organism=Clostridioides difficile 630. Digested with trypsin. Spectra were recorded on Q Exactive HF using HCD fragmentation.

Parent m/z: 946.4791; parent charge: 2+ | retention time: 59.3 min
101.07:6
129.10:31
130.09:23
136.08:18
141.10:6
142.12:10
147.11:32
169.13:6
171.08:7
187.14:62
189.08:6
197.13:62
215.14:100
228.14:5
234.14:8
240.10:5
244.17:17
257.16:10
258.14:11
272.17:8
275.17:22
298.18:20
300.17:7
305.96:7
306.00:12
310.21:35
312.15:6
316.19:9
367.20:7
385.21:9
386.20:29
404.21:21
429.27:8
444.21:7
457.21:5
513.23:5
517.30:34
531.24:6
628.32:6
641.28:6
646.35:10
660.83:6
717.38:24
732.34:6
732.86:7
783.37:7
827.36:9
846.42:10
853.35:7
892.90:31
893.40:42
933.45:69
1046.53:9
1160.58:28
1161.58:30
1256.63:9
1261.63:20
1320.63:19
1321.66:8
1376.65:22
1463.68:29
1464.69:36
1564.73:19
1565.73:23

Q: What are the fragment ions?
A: 101.07 [imm(Q)], 129.10 [y1-18], 130.09 [y1-17], 147.11 [y1], 187.14 [a2], 197.13 [b2-18], 215.14 [b2], 228.14 [internal NL], 257.16 [y2-18], 258.14 [y2-17], 275.17 [y2], 298.18 [internal TIT-18], 310.21 [b3-18], 316.19 [internal TIT], 386.20 [y3-18], 404.21 [y3], 429.27 [b4], 444.21 [internal N[+0.9840]TNL], 517.30 [y4], 628.32 [y5-18], 646.35 [y5], 717.38 [y6], 732.34 [y13^2+], 846.42 [b8], 933.45 [y8], 1046.53 [b10], 1160.58 [y10], 1161.58 [y10 13C], 1261.63 [y11], 1376.65 [y12], 1463.68 [y13], 1464.69 [y13 13C], 1564.73 [y14], 1565.73 [y14 13C]

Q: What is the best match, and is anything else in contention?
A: ITITSN[+0.9840]TNLSEAEIEQK, 98%

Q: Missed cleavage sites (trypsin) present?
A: Missed cleavages: none.

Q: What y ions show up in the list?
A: y1, y2, y3, y4, y5, y6, y8, y10, y11, y12, y13 and y14.

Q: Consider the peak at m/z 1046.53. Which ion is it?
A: Peak at m/z 1046.53, assigned b10: the first 10 residues (ITITSNTNLS), charge 1+.